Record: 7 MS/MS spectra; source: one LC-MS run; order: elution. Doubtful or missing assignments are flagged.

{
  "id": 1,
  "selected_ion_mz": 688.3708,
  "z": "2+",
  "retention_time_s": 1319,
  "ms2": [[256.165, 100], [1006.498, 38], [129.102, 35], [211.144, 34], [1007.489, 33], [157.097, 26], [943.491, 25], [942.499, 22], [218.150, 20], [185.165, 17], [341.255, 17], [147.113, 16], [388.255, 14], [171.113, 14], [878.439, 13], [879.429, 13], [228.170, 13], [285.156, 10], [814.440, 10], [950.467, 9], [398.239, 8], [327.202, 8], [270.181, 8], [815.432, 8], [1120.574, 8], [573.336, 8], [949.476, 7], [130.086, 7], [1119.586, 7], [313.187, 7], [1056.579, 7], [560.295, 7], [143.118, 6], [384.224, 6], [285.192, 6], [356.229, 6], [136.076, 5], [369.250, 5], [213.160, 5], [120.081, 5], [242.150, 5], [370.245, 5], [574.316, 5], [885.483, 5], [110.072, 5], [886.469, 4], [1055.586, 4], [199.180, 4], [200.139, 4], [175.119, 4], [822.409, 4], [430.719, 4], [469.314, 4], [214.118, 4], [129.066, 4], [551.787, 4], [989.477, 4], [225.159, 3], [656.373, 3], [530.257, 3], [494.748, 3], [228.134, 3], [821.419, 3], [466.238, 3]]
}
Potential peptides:
* VGVIGAGTM[+15.9949]GQGIAK selected as M+1: probable
Residues whose order the peaks leave open: V1-G2, T8-M9, G10-Q11, G12-I13
Peak assignments: {"y1 +K": 147.113, "y2 +A": 218.150, "y4 +GI": 388.255, "y6 +GQ": 573.336, "y8 +TM[+15.9949]": 821.419, "y9 +G": 878.439, "y10 +A": 949.476, "y11 +G": 1006.498, "y12 +I": 1119.586, "y12^2+": 560.295, "b2 +VG": 157.097, "b3 +V": 256.165, "b4 +I": 369.250, "y1-17": 130.086, "y2-18": 200.139, "y4-18": 370.245, "y7-64": 656.373, "y9-64": 814.440, "y9-18^2+": 430.719, "y10-64": 885.483, "y10-18^2+": 466.238, "y11-64": 942.499, "y11-17": 989.477, "y11-18^2+": 494.748, "y12-64": 1055.586, "y12-17^2+": 551.787, "a2": 129.102, "a3": 228.170, "a4": 341.255, "internal GA": 129.066, "internal IG-28": 143.118, "internal IG": 171.113, "internal VI-28": 185.165, "internal VI": 213.160, "internal IGA": 242.150, "internal GVI": 270.181, "internal GVIG": 327.202}

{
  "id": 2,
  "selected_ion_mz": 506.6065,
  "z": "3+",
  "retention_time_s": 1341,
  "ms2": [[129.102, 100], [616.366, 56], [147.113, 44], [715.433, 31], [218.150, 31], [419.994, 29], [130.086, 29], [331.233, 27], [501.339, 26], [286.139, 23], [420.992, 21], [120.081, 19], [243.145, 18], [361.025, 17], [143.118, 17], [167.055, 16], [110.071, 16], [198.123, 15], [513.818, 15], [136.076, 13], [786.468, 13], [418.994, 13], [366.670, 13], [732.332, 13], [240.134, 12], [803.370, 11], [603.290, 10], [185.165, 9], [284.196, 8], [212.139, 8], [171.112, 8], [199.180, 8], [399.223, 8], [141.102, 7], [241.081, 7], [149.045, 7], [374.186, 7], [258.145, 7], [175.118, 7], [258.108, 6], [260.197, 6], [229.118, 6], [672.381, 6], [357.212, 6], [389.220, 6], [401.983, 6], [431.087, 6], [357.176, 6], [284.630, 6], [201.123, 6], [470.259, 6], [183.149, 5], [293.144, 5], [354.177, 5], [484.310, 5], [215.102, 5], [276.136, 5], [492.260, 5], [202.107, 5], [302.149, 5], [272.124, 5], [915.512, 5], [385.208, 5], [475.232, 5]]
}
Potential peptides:
* [+57.0215]-GKMTQEAVDGILAK: possible
* GK[+57.0215]MTQEAVDGILAK: unlikely
Peak assignments (top candidate): {"y1 +K": 147.113, "y2 +A": 218.150, "y3 +L": 331.233, "y5 +GI": 501.339, "y6 +D": 616.366, "y7 +V": 715.433, "y8 +A": 786.468, "y9 +E": 915.512, "b2 +[+57.0215]-GK": 243.145, "b3 +M": 374.186, "b4 +T": 475.232, "b5 +Q": 603.290, "b5^2+": 302.149, "b6 +E": 732.332, "b6^2+": 366.670, "b7 +A": 803.370, "y1-18": 129.102, "y1-17": 130.086, "y2-17": 201.123, "y5-17": 484.310, "b5-18^2+": 293.144, "internal AV-28": 143.118, "internal AV": 171.112, "internal VD": 215.102, "internal QE": 258.108, "internal VDG": 272.124, "internal GIL": 284.196, "internal AVD": 286.139, "internal VDGI": 385.208, "internal DGIL": 399.223}

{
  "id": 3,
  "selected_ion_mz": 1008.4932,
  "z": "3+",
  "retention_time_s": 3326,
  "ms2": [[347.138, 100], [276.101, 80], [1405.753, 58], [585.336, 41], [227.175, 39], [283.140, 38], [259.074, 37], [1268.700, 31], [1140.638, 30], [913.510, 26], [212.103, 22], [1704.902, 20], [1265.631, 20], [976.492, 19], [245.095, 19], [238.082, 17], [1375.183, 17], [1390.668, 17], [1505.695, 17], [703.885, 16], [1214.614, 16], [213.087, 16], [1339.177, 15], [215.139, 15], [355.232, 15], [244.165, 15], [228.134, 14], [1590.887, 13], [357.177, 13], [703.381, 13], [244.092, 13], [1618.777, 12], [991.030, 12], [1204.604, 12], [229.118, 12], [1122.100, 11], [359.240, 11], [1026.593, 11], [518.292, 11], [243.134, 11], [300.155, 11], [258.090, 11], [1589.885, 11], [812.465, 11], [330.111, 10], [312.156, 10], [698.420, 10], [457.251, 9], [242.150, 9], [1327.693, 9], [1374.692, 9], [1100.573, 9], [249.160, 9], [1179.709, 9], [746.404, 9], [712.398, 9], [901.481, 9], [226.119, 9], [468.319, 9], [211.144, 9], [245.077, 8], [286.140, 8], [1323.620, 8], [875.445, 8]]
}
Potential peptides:
* M[+15.9949]QAFGN[+0.9840]DYVYIDAIHQNITNLPELAR: probable
Precursor mass error: +2.7 ppm | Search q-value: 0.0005 | Species: Roseburia intestinalis | Residues whose order the peaks leave open: M1-Q2, G5-D7, Y8-V9, Y10-I11, A13-I14, P22-E23, L24-R26
Peak assignments: {"y3 +LAR": 359.240, "y5 +PE": 585.336, "y6 +L": 698.420, "y7 +N": 812.465, "y8 +T": 913.510, "y9 +I": 1026.593, "y10 +N": 1140.638, "y11 +Q": 1268.700, "y12 +H": 1405.753, "y12^2+": 703.381, "y14 +AI": 1589.885, "y15 +D": 1704.902, "y17^2+ +YI": 991.030, "y19^2+ +YV": 1122.100, "y22^2+ +GN[+0.9840]D": 1265.631, "y23^2+ +F": 1339.177, "y24^2+ +A": 1374.692, "b2 +M[+15.9949]Q": 276.101, "b3 +A": 347.138, "b2-64": 212.103, "b2-18": 258.090, "b2-17": 259.074, "b3-64": 283.140, "b3-17": 330.111, "internal LP": 211.144, "internal IT": 215.139, "internal NI": 228.134, "internal ID": 229.118, "internal EL": 243.134, "internal IDA": 300.155, "y12^2+ iso1": 703.885, "y24^2+ iso1": 1375.183, "y14 iso1": 1590.887}

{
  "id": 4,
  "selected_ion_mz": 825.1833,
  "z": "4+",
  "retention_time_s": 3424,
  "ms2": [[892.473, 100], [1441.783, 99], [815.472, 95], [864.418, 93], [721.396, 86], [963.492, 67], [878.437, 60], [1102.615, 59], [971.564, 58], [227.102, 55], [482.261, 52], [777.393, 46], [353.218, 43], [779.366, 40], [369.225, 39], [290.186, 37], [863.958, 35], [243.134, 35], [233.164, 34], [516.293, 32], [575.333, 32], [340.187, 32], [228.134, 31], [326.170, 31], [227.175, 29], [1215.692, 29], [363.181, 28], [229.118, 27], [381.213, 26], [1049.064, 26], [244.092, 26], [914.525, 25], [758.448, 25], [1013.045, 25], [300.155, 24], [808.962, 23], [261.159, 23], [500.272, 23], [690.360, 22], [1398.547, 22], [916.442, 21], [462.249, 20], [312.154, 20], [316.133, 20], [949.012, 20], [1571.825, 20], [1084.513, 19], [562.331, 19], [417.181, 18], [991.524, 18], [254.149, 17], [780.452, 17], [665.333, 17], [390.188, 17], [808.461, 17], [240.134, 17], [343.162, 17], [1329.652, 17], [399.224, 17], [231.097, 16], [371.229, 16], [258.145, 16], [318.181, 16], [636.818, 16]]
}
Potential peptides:
* ELGVTPM[+15.9949]ATWVAGALGGVEPEIMGVGPVASTRK selected as M+1: probable
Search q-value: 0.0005 | Residues whose order the peaks leave open: E1-L2, P6-T9, W10-A12, G17-E19, P20-E21, G24-V25, P27-V28, A29-K33
Peak assignments: {"y5": 562.331, "y7 +PV": 758.448, "y8 +G": 815.472, "y10 +GV": 971.564, "y11 +M": 1102.615, "y12 +I": 1215.692, "y14 +PE": 1441.783, "y14^2+": 721.396, "y17^2+ +GVE": 863.958, "y18^2+ +G": 892.473, "y19^2+ +L": 949.012, "y21^2+ +GA": 1013.045, "b2 +EL": 243.134, "b3 +G": 300.155, "b4 +V": 399.224, "b5 +T": 500.272, "b9": 916.442, "b13": 1329.652, "b4-18": 381.213, "b5-18": 482.261, "b10-18": 1084.513, "a4": 371.229, "internal EP": 227.102, "internal VAG": 228.134, "internal VE": 229.118, "internal GVT-18": 240.134, "internal VGP": 254.149, "internal GVT": 258.145, "internal PM[+15.9949]A": 316.133, "internal VEP": 326.170, "internal PEI": 340.187, "internal GGVE": 343.162, "internal VGPV": 353.218, "internal TPM[+15.9949]A": 417.181}

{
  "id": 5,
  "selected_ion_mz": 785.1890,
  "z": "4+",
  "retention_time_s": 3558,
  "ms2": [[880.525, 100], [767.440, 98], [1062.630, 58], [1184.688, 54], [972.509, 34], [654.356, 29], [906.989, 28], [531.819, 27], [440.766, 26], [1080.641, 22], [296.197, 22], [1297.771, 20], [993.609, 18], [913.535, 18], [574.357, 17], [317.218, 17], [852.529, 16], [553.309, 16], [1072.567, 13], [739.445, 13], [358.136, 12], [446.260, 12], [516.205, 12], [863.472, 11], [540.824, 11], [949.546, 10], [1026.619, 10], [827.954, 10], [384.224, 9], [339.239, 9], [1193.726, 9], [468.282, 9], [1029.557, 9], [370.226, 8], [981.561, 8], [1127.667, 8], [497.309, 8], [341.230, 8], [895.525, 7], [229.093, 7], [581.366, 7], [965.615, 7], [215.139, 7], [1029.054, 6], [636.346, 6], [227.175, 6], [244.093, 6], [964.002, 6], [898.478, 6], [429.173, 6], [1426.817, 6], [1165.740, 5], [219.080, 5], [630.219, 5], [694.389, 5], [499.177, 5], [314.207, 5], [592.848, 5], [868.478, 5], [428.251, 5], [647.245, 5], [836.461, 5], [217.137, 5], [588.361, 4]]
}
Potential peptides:
* AIRPDTILISIMSANNEIGTIEPIKEIGK selected as M+1: confident
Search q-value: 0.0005 | Residues whose order the peaks leave open: A1-R3, P4-D5, E22-I24, I27-K29
Peak assignments: {"y3 +IGK": 317.218, "y4 +E": 446.260, "y5 +K": 574.357, "y8 +EPI": 913.535, "y9 +I": 1026.619, "y10 +T": 1127.667, "y11 +G": 1184.688, "y11^2+": 592.848, "y12 +I": 1297.771, "y13 +E": 1426.817, "y15^2+ +NN": 827.954, "y16^2+ +A": 863.472, "y17^2+ +S": 906.989, "y18^2+ +M": 972.509, "y19^2+ +I": 1029.054, "y20^2+ +S": 1072.567, "b3 +AIR": 341.230, "b5 +PD": 553.309, "b6 +T": 654.356, "b7 +I": 767.440, "b7^2+": 384.224, "b8 +L": 880.525, "b8^2+": 440.766, "b9 +I": 993.609, "b9^2+": 497.309, "b10 +S": 1080.641, "b10^2+": 540.824, "b11 +I": 1193.726, "y4-18": 428.251, "y8-18": 895.525, "y17-17^2+": 898.478, "y18-17^2+": 964.002, "b6-18": 636.346, "b10-18": 1062.630, "b10-18^2+": 531.819, "b11-18^2+": 588.361, "a7": 739.445, "a8": 852.529, "a9": 965.615, "internal TI": 215.139, "internal MS": 219.080, "internal IL": 227.175, "internal NN": 229.093, "internal NE": 244.093, "internal LIS-18": 296.197, "internal LIS": 314.207, "internal PIK": 339.239, "internal NNE": 358.136, "internal ANNE": 429.173, "internal EPIK": 468.282, "internal PIKEI": 581.366, "y19^2+ iso1": 1029.557}

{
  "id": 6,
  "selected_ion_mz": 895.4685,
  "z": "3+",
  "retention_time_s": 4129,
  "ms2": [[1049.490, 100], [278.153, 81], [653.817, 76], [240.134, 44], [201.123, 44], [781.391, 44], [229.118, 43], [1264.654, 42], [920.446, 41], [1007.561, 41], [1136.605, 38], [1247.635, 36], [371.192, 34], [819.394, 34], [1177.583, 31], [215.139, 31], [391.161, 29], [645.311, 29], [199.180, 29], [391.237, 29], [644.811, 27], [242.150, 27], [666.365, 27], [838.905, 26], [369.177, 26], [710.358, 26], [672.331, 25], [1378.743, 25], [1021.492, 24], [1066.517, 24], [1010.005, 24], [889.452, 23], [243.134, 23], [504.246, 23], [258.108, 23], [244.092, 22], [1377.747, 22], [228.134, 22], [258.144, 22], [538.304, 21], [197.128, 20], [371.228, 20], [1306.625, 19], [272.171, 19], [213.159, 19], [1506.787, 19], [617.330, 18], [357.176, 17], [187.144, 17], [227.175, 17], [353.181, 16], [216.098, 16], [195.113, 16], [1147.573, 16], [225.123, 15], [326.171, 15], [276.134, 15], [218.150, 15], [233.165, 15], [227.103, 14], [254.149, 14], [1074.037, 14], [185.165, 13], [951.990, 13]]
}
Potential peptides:
* DLREGTFTEKEIQEIIDQFIMK selected as M+1: confident
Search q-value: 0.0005 | Species: Roseburia intestinalis | Residues whose order the peaks leave open: D1-L2, R3-T6, M21-K22
Peak assignments: {"y2 +MK": 278.153, "y3 +I": 391.237, "y4 +F": 538.304, "y5 +Q": 666.365, "y6 +D": 781.391, "y8 +II": 1007.561, "y9 +E": 1136.605, "y10 +Q": 1264.654, "y11 +I": 1377.747, "y12 +E": 1506.787, "b2 +DL": 229.118, "b6": 672.331, "b7 +F": 819.394, "b8 +T": 920.446, "b9 +E": 1049.490, "b10 +K": 1177.583, "b11 +E": 1306.625, "b11^2+": 653.817, "b12^2+ +I": 710.358, "b14^2+ +QE": 838.905, "b16^2+ +II": 951.990, "y10-17": 1247.635, "b11-18^2+": 644.811, "a2": 201.123, "a9": 1021.492, "p-17^3+": 889.452, "internal II-28": 199.180, "internal EI-28": 215.139, "internal DQ-28": 216.098, "internal EI-18": 225.123, "internal II": 227.175, "internal EK-18": 240.134, "internal IQ": 242.150, "internal EI": 243.134, "internal DQ": 244.092, "internal QE": 258.108, "internal EK": 258.144, "internal QF": 276.134, "internal EIQ-18": 353.181, "internal IDQ": 357.176, "internal EIQ": 371.192, "internal KEI": 371.228, "internal DQF": 391.161, "internal IDQF": 504.246, "b11-18^2+ iso1": 645.311, "y11 iso1": 1378.743}

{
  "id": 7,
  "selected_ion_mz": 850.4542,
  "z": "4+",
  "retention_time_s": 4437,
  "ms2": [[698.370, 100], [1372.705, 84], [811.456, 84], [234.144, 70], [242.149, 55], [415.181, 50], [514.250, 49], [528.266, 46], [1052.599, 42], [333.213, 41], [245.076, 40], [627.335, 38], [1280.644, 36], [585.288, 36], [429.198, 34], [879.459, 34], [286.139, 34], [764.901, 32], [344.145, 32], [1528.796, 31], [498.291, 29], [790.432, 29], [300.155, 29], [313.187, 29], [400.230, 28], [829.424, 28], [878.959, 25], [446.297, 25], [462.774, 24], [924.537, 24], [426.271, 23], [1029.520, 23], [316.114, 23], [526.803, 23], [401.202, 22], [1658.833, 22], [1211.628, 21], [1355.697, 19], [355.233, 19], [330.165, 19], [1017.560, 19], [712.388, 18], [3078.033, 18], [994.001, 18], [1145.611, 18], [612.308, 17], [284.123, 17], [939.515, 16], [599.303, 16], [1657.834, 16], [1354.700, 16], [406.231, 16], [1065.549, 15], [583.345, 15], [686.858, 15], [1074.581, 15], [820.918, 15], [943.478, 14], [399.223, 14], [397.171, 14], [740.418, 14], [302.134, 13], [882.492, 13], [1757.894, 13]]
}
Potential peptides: no peptide assigned

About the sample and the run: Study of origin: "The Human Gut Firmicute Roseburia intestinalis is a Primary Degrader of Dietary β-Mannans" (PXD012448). The sample analysed here came from Roseburia intestinalis L1-82. Digestion: trypsin. Data were collected with HCD fragmentation on Q Exactive.